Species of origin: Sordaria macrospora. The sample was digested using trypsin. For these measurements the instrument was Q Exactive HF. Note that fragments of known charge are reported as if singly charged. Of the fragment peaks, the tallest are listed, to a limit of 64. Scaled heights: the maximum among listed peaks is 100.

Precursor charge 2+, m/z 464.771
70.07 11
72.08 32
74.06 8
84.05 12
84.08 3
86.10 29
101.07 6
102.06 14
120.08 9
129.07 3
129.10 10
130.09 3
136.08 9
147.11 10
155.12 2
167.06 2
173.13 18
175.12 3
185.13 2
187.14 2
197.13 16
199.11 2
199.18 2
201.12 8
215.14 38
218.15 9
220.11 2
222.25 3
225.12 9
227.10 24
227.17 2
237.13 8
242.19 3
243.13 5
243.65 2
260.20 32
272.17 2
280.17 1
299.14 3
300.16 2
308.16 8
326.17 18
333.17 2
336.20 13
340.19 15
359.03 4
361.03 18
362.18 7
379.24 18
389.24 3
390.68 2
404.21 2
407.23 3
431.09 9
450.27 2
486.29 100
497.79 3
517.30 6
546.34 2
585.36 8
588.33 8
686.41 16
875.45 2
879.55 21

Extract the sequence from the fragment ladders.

The precursor at m/z 464.771 with charge 2+ has a neutral mass of 927.527 Da.

y ladder from the C-terminus, baseline water + proton = 19.018:
y1 147.11: +128.09 = K
y2 260.20: +113.09 = L/I
y3 389.24: +129.04 = E
y4 486.29: +97.05 = P
y5 585.36: +99.07 = V
y6 686.41: +101.05 = T
What is left from the last y ion to MH+: 242.12 = a gap (could be E + L/I, or K + N, in either order)

Result: <242.12>TVPELK, incomplete where a mass is shown. I and L are not distinguished.

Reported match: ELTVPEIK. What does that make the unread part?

EL accounts for the 242.12 gap (calc. 242.127).
Total: 927.528 Da calculated, 927.527 Da from the precursor.

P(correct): 99%
Marked peaks: 70.07: immonium P, 72.08: immonium V, 74.06: immonium T, 84.05: immonium E-H2O, 84.08: immonium K-NH3, 86.10: immonium L/I, 102.06: a1, 129.10: y1-H2O, 130.09: y1-NH3, 147.11: y1, 173.13: internal TV-CO, 197.13: internal VP, 199.11: internal PE-CO, 201.12: internal TV, 215.14: a2, 225.12: b2-H2O, 227.10: internal PE, 242.19: y2-H2O, 243.13: b2, 243.65: y4²⁺, 260.20: y2, 326.17: b3-H2O, 340.19: internal PEI, 389.24: y3, 486.29: y4, 585.36: y5, 686.41: y6